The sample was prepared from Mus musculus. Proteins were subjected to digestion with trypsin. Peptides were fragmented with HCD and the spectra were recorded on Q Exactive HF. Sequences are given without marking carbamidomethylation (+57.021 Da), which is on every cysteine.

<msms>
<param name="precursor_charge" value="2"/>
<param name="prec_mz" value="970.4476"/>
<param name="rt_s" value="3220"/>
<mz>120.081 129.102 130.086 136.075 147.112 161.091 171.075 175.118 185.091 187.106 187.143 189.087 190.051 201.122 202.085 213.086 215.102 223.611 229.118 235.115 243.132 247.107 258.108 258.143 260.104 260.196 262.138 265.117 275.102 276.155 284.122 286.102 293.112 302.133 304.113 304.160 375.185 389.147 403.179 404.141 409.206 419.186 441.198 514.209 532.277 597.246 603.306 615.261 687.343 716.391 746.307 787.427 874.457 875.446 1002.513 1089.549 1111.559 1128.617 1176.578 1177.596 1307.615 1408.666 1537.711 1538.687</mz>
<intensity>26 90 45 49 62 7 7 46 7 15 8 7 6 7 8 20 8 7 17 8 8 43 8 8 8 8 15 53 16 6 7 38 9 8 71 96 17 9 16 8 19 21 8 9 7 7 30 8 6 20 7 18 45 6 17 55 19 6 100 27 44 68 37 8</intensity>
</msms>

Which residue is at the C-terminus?
That is arginine (R).

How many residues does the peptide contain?
The peptide has 18 residues.

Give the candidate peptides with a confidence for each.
{"TSDVETMSSQSALALDER": "firm"}

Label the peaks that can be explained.
175.118: y1, 304.160: y2, 419.186: y3, 603.306: y5, 716.391: y6, 787.427: y7, 874.457: y8, 1002.513: y9, 1089.549: y10, 1176.578: y11, 1307.615: y12, 1408.666: y13, 1537.711: y14, 189.087: b2, 304.113: b3, 403.179: b4, 171.075: b2-H2O, 286.102: b3-H2O, 514.209: b5-H2O, 615.261: b6-H2O, 746.307: b7-H2O, 161.091: a2, 375.185: a4, 187.106: internal DV-CO, 201.122: internal VE-CO, 215.102: internal DV, 229.118: internal VE, 284.122: internal SDV-H2O, 302.133: internal SDV

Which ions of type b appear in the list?
b2, b3 and b4.

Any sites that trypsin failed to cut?
It has none.

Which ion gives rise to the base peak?
Assignment for m/z 1176.578: y11, i.e. the last 11 residues (SSQSALALDER), charge 1+.

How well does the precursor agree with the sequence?
m/z (calc) = 970.4493; error = -1.8 ppm.